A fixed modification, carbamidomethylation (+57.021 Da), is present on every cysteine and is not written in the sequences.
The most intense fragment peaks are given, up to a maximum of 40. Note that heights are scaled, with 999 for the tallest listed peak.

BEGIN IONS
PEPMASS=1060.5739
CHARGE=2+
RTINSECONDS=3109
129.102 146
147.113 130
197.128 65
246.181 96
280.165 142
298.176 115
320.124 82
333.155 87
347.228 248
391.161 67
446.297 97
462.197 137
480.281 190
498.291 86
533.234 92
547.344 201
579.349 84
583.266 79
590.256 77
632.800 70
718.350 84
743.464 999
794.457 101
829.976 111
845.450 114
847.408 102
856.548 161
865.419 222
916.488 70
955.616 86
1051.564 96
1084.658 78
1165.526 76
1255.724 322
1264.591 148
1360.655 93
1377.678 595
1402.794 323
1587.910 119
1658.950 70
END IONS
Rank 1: AAW(kyn)EAGKFGNEVIPVTVTVK, 85% or anything else, 15%
Calculated monoisotopic mass: 2119.1314 Da
Intensity explained: 93%
Bond coverage: 15 of 19
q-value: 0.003
Matched peaks:
y1-H2O: 129.102
y1: 147.113
int. PV: 197.128
y2: 246.181
int. PVT-H2O: 280.165
int. PVT: 298.176
int. W(kyn)E: 320.124
b3: 333.155
y3: 347.228
int. AW(kyn)E: 391.161
y4: 446.297
b4: 462.197
int. PVTVT: 498.291
b5: 533.234
y5: 547.344
b11(2+): 583.266
b6: 590.256
b12(2+): 632.800
b7: 718.350
y7: 743.464
y15(2+): 794.457
y16(2+): 829.976
b8-H2O: 847.408
y8: 856.548
b8: 865.419
y9: 955.616
p-H2O(2+): 1051.564
y10: 1084.658
b11: 1165.526
y12: 1255.724
b12: 1264.591
b13-NH3: 1360.655
b13: 1377.678
y13: 1402.794
y15: 1587.910
y16: 1658.950

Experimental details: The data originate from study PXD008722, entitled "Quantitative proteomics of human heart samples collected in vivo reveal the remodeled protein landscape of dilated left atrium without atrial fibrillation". Sample origin: Homo sapiens. Recorded for this sample: material: right atrium biopsy; clinical group: mitral valve regurgitation; fraction: 4. Proteolysis was carried out with trypsin. MS2 spectra: HCD, acquired on Q Exactive.